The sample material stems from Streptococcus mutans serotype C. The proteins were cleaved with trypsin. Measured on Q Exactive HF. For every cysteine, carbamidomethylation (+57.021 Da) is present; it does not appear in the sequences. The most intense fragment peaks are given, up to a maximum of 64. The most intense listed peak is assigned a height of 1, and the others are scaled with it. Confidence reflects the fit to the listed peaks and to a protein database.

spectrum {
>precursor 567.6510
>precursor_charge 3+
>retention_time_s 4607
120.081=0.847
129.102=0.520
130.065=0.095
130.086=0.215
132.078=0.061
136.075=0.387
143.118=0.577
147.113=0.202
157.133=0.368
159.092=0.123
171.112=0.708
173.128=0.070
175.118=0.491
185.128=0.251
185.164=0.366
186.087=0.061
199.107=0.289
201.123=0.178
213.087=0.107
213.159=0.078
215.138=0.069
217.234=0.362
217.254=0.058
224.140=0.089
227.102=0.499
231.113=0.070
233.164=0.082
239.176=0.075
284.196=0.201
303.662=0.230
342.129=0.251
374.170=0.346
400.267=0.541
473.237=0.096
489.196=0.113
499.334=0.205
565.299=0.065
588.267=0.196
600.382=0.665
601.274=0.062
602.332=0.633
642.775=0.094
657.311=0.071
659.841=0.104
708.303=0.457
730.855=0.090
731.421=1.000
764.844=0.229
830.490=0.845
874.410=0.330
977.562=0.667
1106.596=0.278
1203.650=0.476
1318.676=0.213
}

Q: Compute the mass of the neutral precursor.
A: Neutral mass = 3 × (m/z − 1.00728) = 1699.931 Da.

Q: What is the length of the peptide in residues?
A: 15 residues.

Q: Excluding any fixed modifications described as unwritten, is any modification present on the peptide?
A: Modifications to report: none.

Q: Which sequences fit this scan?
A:
* VAIVDPEFVMTVPKR | 99%

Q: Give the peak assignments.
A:
m/z 175.118: y1
m/z 400.267: y3
m/z 499.334: y4
m/z 600.382: y5
m/z 731.421: y6
m/z 830.490: y7
m/z 977.562: y8
m/z 1106.596: y9
m/z 1203.650: y10
m/z 602.332: y10^2+
m/z 1318.676: y11
m/z 659.841: y11^2+
m/z 171.112: b2
m/z 284.196: b3
m/z 143.118: a2
m/z 157.133: internal AI-28
m/z 173.128: internal TV-28
m/z 185.128: internal AI
m/z 185.164: internal IV-28
m/z 199.107: internal PE-28
m/z 201.123: internal TV
m/z 213.087: internal DP
m/z 213.159: internal IV
m/z 227.102: internal PE
m/z 342.129: internal DPE
m/z 374.170: internal PEF
m/z 473.237: internal PEFV
m/z 489.196: internal DPEF
m/z 120.081: immonium F

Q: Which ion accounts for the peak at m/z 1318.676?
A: The annotation at m/z 1318.676 is y11, which stands for the last 11 residues (DPEFVMTVPKR), charge 1+.

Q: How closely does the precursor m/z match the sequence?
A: Using the theoretical m/z of 567.6516, one obtains an error of -1.1 ppm.